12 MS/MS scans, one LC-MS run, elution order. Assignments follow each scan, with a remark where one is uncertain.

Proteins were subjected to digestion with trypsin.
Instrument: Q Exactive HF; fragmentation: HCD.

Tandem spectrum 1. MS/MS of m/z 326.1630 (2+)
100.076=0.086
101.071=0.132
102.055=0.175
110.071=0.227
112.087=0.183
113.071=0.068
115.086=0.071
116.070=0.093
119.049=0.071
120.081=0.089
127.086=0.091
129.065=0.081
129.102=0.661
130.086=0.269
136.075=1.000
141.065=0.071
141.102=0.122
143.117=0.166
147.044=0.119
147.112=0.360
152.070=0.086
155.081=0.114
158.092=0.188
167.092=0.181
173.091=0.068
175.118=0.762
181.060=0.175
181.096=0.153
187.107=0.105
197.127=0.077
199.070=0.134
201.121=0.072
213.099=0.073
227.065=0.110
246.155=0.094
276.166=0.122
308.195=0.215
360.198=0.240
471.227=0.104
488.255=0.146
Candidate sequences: no peptide assigned
Precursor neutral mass: 650.311 Da

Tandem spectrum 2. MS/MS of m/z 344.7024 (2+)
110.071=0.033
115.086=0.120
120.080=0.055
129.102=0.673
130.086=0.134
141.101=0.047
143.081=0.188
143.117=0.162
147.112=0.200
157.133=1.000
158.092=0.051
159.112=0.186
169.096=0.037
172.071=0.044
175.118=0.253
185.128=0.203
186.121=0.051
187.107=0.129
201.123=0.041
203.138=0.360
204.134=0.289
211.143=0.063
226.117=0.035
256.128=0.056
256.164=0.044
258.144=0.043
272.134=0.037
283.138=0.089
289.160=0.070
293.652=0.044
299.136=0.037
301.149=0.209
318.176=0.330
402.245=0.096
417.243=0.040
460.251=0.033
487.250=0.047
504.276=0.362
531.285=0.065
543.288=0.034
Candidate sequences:
  AISVNGK: 0.85
Molecular formula: C29H53N9O10 | Matched intensity: 63% | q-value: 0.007 | Precursor neutral mass: 687.390 Da | Stretches of unproven order: A1-I2
Annotated peaks: a2 (157.133) | y1-H2O (129.102) | y5 (504.276) | y3 (318.176) | y2 (204.134) | y3-NH3 (301.149) | b2 (185.128) | y1 (147.112) | y1-NH3 (130.086) | y2-NH3 (187.107) | y2-H2O (186.121) | y5-NH3 (487.250) | int NG (172.071) | int IS (201.123) | y4 (417.243)

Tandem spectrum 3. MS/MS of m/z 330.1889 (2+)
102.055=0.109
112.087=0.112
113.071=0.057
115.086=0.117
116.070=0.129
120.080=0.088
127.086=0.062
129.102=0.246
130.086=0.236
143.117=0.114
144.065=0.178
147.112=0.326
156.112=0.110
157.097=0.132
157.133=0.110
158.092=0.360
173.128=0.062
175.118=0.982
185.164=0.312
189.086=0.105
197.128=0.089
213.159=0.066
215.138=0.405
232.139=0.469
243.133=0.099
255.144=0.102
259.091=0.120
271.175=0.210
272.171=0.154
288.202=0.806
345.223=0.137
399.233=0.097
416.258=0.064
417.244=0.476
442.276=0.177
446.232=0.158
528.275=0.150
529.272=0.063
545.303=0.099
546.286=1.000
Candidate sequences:
  IEAAGAK: 0.45
Precursor neutral mass: 658.363 Da
Annotated peaks: y6 (546.286) | y5 (417.244) | a2 (215.138) | y1 (147.112) | y1-H2O (129.102) | y1-NH3 (130.086) | y6-H2O (528.275) | E immonium (102.055) | b2 (243.133) | y6-NH3 (529.272)

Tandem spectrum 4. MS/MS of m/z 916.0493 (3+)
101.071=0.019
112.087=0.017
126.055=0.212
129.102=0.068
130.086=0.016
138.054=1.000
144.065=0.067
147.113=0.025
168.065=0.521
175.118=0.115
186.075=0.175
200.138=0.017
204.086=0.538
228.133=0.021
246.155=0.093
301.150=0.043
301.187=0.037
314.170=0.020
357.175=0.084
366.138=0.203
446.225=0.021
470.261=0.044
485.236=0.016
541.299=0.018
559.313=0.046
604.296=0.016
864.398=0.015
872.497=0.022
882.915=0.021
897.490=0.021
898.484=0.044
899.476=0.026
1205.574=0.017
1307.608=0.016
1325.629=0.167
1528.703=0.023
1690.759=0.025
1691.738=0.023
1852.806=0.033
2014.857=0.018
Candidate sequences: unidentified
Precursor neutral mass: 2745.126 Da

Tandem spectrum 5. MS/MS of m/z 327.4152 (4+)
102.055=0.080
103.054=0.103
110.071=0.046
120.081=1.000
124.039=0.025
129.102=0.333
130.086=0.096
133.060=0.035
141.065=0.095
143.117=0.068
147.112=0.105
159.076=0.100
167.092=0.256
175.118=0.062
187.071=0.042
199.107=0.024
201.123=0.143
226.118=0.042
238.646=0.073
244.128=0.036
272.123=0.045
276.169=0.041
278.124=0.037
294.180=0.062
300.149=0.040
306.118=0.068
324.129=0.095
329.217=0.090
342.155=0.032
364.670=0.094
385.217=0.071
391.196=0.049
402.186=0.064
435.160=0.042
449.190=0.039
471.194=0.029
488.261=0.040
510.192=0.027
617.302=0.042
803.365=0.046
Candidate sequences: not identified
Precursor neutral mass: 1305.632 Da

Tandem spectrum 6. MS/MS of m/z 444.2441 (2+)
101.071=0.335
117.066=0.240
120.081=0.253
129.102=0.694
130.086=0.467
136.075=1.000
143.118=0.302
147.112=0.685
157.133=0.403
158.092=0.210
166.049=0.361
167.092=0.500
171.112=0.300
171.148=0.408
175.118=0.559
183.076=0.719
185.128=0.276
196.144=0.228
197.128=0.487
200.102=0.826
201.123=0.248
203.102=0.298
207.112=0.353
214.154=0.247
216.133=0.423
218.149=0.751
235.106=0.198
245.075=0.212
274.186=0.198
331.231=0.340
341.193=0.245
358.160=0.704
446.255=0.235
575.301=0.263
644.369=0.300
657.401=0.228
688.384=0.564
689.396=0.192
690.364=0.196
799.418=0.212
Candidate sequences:
  AQLEDIAK: 0.98
Molecular formula: C38H66N10O14 | Matched intensity: 45% | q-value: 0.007 | Precursor neutral mass: 886.474 Da | Stretches of unproven order: A1-Q2
Annotated peaks: b2 (200.102) | y2 (218.149) | b2-NH3 (183.076) | int LED (358.160) | y1-H2O (129.102) | y1 (147.112) | y6 (688.384) | y1-NH3 (130.086) | y3 (331.231) | Q immonium (101.071) | y5 (575.301) | y2-NH3 (201.123) | y4 (446.255) | y7-NH3 (799.418)

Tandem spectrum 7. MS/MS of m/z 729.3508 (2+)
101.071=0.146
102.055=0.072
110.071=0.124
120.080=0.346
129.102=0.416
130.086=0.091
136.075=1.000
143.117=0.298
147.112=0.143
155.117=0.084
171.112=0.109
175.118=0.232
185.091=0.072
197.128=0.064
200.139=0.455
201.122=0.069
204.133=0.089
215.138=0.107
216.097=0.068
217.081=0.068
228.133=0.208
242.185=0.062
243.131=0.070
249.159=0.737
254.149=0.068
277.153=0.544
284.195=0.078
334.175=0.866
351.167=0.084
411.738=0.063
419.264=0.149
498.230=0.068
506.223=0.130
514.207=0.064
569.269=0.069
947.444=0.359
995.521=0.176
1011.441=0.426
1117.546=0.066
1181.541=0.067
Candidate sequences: not identified
Precursor neutral mass: 1456.687 Da

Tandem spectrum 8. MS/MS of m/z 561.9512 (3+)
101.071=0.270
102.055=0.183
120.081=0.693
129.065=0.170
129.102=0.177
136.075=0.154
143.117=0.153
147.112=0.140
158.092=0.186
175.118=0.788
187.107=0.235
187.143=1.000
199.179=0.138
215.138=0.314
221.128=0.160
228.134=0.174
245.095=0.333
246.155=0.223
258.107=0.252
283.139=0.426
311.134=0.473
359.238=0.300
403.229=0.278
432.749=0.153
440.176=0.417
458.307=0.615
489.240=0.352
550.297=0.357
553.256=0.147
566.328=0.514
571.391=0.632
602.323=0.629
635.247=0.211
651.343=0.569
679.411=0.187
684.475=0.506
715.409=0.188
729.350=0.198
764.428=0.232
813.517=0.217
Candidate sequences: no confident match
Precursor neutral mass: 1682.832 Da

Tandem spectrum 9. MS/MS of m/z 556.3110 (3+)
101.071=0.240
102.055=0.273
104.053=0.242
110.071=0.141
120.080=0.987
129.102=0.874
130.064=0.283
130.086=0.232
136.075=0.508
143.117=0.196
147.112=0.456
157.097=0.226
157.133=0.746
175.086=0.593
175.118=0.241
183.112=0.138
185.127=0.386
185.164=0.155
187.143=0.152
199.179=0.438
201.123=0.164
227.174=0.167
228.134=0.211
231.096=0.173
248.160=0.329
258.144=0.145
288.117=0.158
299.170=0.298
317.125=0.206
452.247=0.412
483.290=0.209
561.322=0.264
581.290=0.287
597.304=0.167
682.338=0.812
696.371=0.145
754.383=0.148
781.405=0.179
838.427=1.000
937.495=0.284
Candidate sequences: unidentified
Precursor neutral mass: 1665.911 Da

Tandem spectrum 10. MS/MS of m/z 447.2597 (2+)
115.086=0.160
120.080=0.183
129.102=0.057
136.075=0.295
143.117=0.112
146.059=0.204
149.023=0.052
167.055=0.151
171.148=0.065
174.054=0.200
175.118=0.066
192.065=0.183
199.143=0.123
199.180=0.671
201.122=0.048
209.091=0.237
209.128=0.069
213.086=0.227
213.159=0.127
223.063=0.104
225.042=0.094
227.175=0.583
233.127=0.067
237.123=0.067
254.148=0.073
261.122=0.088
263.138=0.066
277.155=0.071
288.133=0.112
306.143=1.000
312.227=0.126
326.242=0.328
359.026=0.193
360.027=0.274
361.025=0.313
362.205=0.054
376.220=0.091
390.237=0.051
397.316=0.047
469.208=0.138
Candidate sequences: no reliable match
Precursor neutral mass: 892.505 Da

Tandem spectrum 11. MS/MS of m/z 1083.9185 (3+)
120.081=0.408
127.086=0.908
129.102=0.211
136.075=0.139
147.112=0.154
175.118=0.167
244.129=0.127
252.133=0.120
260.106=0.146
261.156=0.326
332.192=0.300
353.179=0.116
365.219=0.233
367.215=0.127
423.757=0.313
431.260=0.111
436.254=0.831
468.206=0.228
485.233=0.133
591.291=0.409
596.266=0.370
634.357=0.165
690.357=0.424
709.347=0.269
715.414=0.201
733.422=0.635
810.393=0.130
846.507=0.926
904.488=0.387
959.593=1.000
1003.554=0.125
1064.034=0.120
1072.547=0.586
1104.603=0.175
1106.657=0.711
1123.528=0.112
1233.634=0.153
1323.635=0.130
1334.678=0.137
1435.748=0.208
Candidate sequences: unknown
Precursor neutral mass: 3248.734 Da

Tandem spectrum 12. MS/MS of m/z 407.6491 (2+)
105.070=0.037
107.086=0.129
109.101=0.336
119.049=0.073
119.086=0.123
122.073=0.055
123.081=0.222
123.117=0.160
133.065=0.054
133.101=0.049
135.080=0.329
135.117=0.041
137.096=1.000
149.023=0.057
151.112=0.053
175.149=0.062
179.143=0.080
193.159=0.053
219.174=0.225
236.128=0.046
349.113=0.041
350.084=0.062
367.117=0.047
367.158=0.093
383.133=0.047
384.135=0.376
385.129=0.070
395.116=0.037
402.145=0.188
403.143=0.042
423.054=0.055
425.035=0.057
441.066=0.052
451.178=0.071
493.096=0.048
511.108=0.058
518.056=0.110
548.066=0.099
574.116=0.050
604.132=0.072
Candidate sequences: unidentified
Precursor neutral mass: 813.284 Da